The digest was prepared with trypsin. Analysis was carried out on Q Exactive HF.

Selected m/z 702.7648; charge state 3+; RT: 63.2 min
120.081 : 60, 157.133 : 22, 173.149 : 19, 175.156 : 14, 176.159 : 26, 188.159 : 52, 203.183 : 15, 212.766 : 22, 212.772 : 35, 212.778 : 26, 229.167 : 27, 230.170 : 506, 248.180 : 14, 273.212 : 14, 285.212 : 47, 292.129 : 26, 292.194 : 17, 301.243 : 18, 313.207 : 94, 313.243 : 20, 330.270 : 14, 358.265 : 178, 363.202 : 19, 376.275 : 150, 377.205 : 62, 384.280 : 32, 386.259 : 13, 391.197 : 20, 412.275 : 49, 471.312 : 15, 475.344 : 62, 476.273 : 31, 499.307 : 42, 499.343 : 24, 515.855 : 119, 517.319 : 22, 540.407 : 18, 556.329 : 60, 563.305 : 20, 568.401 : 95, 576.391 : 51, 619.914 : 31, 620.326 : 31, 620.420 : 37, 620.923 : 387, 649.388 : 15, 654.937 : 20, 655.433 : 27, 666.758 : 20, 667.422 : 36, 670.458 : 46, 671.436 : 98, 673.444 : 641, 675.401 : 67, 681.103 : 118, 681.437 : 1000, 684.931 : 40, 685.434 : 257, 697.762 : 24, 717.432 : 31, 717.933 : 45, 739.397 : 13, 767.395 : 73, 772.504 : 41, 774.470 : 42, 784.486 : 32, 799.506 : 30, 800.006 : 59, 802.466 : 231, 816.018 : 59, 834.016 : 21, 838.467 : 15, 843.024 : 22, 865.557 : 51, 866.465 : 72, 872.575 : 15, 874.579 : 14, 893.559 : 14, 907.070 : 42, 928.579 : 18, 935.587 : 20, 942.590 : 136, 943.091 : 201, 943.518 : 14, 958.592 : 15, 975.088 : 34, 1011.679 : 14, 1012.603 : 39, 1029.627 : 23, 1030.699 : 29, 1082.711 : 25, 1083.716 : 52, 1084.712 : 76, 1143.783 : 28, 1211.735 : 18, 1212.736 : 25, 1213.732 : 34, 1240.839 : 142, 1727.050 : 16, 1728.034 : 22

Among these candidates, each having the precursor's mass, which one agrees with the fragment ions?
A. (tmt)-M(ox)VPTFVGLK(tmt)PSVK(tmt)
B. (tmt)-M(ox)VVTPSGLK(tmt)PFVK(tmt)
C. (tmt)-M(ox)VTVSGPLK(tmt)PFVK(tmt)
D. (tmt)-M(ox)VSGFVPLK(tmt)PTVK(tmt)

Option D. Match counts for b and y ions: 6 for A, 7 for B, 6 for C and 20 for D.

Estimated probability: 0.99
Marked peaks: 376.275 y1 | 475.344 y2 | 576.391 y3 | 673.444 y4 | 1030.699 y5 | 515.855 y5^2+ | 1143.783 y6 | 1240.839 y7 | 620.923 y7^2+ | 670.458 y8^2+ | 772.504 y10^2+ | 816.018 y11^2+ | 865.557 y12^2+ | 377.205 b1 | 476.273 b2 | 563.305 b3 | 620.326 b4 | 767.395 b5 | 866.465 b6 | 717.432 b9^2+ | 358.265 y1-H2O | 655.433 y4-H2O | 412.275 b2-CH4SO | 499.307 b3-CH4SO | 556.329 b4-CH4SO | 802.466 b6-CH4SO | 1012.603 b8-CH4SO | 739.397 a5 | 838.467 a6 | 681.437 precursor-CH4SO^3+ | 292.129 internal-SGF | 391.197 internal-VSGF | 568.401 internal-PLK(tmt) | 120.081 imm. F | 230.170 intact tag | 717.933 b9^2+ iso1